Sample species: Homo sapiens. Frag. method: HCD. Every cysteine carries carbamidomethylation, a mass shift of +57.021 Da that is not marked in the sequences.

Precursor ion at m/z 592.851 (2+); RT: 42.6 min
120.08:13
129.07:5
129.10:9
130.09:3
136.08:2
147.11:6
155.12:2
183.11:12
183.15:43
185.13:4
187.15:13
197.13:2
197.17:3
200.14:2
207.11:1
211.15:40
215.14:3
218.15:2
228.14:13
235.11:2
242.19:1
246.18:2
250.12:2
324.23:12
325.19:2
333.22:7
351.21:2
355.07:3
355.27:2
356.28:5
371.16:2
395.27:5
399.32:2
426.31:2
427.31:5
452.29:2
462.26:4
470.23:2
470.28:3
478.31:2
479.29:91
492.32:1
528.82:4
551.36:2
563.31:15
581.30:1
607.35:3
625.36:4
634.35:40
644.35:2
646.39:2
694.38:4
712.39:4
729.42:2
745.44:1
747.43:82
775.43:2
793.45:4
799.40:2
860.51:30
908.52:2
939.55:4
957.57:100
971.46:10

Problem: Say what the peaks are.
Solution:
147.11,y1
246.18,y2
333.22,y3
462.26,y4
563.31,y5
634.35,y6
747.43,y7
860.51,y8
957.57,y9
479.29,y9^2
528.82,y10^2
129.07,b2
228.14,b3
325.19,b4
551.36,b6
129.10,y1-H2O
130.09,y1-NH3
729.42,y7-H2O
939.55,y9-H2O
470.28,y9-H2O^2
200.14,a3
183.15,int. PL-CO
185.13,int. LA
197.13,int. VP
211.15,int. PL
324.23,int. PLL
395.27,int. PLLA
625.36,int. PLLATE

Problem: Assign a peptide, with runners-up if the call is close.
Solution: GAVPLLATESVK [firm]

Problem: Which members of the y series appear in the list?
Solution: y1, y2, y3, y4, y5, y6, y7, y8, y9 and y10.

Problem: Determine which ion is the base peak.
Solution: Assignment for m/z 957.57: y9, i.e. the last 9 residues (PLLATESVK), charge 1+.

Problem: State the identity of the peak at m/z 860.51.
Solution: m/z 860.51 is assigned as y8, that is, the last 8 residues (LLATESVK), charge 1+.